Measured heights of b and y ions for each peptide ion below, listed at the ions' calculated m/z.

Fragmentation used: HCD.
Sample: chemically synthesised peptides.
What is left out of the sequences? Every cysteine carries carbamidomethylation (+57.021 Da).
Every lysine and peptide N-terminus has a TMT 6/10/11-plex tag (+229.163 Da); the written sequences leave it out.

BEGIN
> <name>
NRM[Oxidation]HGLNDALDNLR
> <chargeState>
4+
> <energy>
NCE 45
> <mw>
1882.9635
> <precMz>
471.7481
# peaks
  701.394, 6 <y6>
  630.357, 48 <y5>
  592.296, 19 <b8^2>
  534.782, 11 <b7^2>
  517.273, 100 <y4>
  500.314, 8 <b2>
  477.761, 10 <b6^2>
  421.219, 38 <b5^2>
  413.214, 4 <y11^3>
  402.246, 82 <y3>
  395.199, 1 <b8^3>
  392.708, 10 <b4^2>
  356.857, 3 <b7^3>
  344.213, 10 <b1>
  324.178, 4 <b3^2>
  288.203, 13 <y2>
  281.148, 10 <b5^3>
  262.141, 14 <b4^3>
  250.661, 18 <b2^2>
  175.119, 94 <y1>
END

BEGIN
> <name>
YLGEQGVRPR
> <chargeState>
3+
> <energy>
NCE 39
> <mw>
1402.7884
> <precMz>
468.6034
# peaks
  1011.569, 4 <y9>
  976.530, 3 <b7>
  898.485, 8 <y8>
  877.462, 8 <b6>
  841.464, 1 <y7>
  820.440, 4 <b5>
  712.421, 5 <y6>
  692.382, 46 <b4>
  615.346, 11 <b9^2>
  584.363, 10 <y5>
  566.819, 7 <b8^2>
  563.339, 74 <b3>
  527.341, 2 <y4>
  506.318, 50 <b2>
  449.746, 17 <y8^2>
  428.273, 9 <y3>
  421.236, 5 <y7^2>
  393.234, 91 <b1>
  356.714, 100 <y6^2>
  292.685, 14 <y5^2>
  272.172, 94 <y2>
  264.174, 6 <y4^2>
  214.640, 3 <y3^2>
  175.119, 51 <y1>
  136.589, 1 <y2^2>
END

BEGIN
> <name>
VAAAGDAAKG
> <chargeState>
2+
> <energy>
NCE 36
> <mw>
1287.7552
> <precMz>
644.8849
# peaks
  960.531, 26 <y9>
  889.494, 12 <y8>
  856.473, 6 <b8>
  818.457, 16 <y7>
  785.435, 9 <b7>
  747.420, 14 <y6>
  714.398, 28 <b6>
  690.398, 3 <y5>
  607.369, 13 <b9^2>
  599.371, 100 <b5>
  575.371, 32 <y4>
  542.350, 13 <b4>
  504.334, 7 <y3>
  471.313, 94 <b3>
  433.297, 17 <y2>
  400.276, 26 <b2>
  329.239, 37 <b1>
END

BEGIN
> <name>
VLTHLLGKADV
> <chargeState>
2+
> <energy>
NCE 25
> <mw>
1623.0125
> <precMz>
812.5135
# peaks
  1295.788, 11 <y10>
  1182.704, 6 <y9>
  1081.657, 10 <y8>
  944.598, 8 <y7>
  906.597, 15 <b6>
  831.514, 18 <y6>
  793.513, 9 <b5>
  753.974, 100 <b10^2>
  718.430, 16 <y5>
  696.461, 17 <b9^2>
  680.429, 10 <b4>
  660.942, 20 <b8^2>
  648.398, 5 <y10^2>
  543.370, 13 <b3>
  442.323, 15 <b2>
  329.239, 16 <b1>
END

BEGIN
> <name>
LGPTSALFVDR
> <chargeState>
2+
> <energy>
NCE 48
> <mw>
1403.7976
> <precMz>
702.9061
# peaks
  1062.558, 2 <y10>
  1005.536, 1 <y9>
  869.529, 4 <b7>
  807.436, 2 <y7>
  756.445, 14 <b6>
  720.404, 2 <y6>
  685.408, 15 <b5>
  649.367, 2 <y5>
  598.376, 5 <b4>
  536.283, 4 <y4>
  400.276, 18 <b2>
  389.214, 4 <y3>
  343.254, 25 <b1>
  290.146, 7 <y2>
  175.119, 100 <y1>
END

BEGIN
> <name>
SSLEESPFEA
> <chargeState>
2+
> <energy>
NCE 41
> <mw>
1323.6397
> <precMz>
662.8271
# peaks
  959.488, 2 <b7>
  862.436, 67 <b6>
  775.404, 88 <b5>
  646.361, 100 <b4>
  517.318, 60 <b3>
  463.219, 5 <y4>
  404.234, 36 <b2>
  366.166, 4 <y3>
  317.202, 16 <b1>
  219.098, 3 <y2>
END

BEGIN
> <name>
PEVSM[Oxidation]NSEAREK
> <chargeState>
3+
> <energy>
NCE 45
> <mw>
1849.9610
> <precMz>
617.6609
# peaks
  1062.574, 10 <y7>
  990.476, 2 <b7>
  948.531, 8 <y6>
  903.444, 3 <b6>
  861.499, 4 <y5>
  789.401, 4 <b5>
  732.457, 16 <y4>
  661.419, 4 <y3>
  642.366, 47 <b4>
  555.334, 52 <b3>
  531.791, 12 <y7^2>
  505.318, 61 <y2>
  474.769, 9 <y6^2>
  456.266, 100 <b2>
  431.253, 12 <y5^2>
  376.276, 56 <y1>
  366.732, 67 <y4^2>
  331.213, 4 <y3^2>
  327.223, 2 <b1>
END

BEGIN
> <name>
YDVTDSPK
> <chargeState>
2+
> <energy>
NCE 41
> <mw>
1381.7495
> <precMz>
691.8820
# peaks
  990.531, 6 <y7>
  910.436, 15 <b6>
  875.504, 9 <y6>
  823.404, 64 <b5>
  776.435, 12 <y5>
  708.377, 11 <b4>
  675.387, 8 <y4>
  607.329, 19 <b3>
  560.361, 57 <y3>
  508.260, 100 <b2>
  473.328, 61 <y2>
  393.234, 20 <b1>
  376.276, 33 <y1>
END